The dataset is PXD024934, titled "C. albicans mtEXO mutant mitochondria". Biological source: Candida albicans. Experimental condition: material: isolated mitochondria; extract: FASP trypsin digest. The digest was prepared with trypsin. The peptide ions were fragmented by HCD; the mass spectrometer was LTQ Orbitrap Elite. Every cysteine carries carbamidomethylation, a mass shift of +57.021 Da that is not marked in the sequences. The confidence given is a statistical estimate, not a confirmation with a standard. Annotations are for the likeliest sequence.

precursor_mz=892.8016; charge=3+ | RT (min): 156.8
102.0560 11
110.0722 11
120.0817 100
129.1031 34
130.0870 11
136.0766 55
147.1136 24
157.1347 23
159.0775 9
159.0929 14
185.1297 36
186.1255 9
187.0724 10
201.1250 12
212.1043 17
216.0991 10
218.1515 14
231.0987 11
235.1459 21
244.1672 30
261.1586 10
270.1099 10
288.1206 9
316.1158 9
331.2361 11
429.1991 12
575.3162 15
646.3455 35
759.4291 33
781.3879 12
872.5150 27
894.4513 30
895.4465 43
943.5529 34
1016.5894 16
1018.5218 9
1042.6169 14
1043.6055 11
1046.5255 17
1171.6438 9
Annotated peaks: 102.0560 [imm(E)]; 120.0817 [imm(F)]; 129.1031 [y1-H2O]; 130.0870 [y1-NH3]; 147.1136 [y1]; 157.1347 [a2]; 159.0775 [internal AD-CO]; 185.1297 [b2]; 186.1255 [internal GK]; 187.0724 [internal AD]; 201.1250 [y2-NH3]; 212.1043 [internal PN]; 218.1515 [y2]; 231.0987 [internal TE]; 316.1158 [internal ADE]; 331.2361 [y3]; 429.1991 [internal IADE]; 646.3455 [y6]; 759.4291 [y7]; 872.5150 [y8]; 943.5529 [y9]; 1018.5218 [a10]; 1042.6169 [y10]; 1046.5255 [b10]
Peptide call: LAFN(+0.98)GVGKEEPNFTEVALIADEIAK, medium, 80%; or another sequence or form, very low, 20%
Precursor neutral mass: 2675.383 Da